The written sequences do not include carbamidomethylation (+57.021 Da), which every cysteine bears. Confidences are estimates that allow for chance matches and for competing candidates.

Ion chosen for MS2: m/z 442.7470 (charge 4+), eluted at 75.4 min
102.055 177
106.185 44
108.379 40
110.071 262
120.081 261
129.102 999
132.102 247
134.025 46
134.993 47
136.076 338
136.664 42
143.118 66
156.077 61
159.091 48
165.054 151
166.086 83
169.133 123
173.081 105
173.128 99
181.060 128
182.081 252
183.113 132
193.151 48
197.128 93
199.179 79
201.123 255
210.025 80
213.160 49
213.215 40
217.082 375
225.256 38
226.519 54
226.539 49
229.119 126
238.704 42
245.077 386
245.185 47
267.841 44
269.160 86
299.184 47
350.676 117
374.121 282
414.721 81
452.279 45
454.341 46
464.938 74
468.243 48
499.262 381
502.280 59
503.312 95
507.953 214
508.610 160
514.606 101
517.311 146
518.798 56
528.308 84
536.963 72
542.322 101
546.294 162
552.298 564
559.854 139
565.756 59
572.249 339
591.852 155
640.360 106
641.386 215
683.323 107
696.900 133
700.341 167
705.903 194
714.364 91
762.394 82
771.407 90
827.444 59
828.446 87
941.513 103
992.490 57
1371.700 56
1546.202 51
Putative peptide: LDEEVKLIKKMGDHL
Probability: 99%
Next best: nothing close
Modifications: none
Calculated monoisotopic mass: 1766.9601 Da
Mass error: -0.7 ppm
Bonds covered: 12 of 14
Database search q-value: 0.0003
Protein match: Ferritin light chain (FTL, P02792)
Residues: 135-149
Neutral mass: 1766.959 Da
Assignments: y1 132.102; y2 269.160; y5 572.249; y6 700.341; y6^2 350.676; y7 828.446; y7^2 414.721; y8 941.513; y10^2 591.852; y11^2 641.386; y12^2 705.903; y14^3 552.298; b2 229.119; b6 714.364; b7 827.444; b14^3 546.294; y6-NH3 683.323; y9-H2O^2 518.798; y12-H2O^2 696.900; a2 201.123; int DEE 374.121; imm E 102.055; imm H 110.071

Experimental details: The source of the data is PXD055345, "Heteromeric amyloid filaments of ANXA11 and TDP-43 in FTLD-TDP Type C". Sample species: Homo sapiens. Conditions of this sample: material: prefrontal cortex, sarkosyl-insoluble filament extract; clinical group: FTLD-TDP type C; extract: sarkosyl-insoluble, chymotrypsin digest; fraction: 1. Digestion enzyme: chymotrypsin. The instrument was Q Exactive Plus, and the fragmentation method was HCD.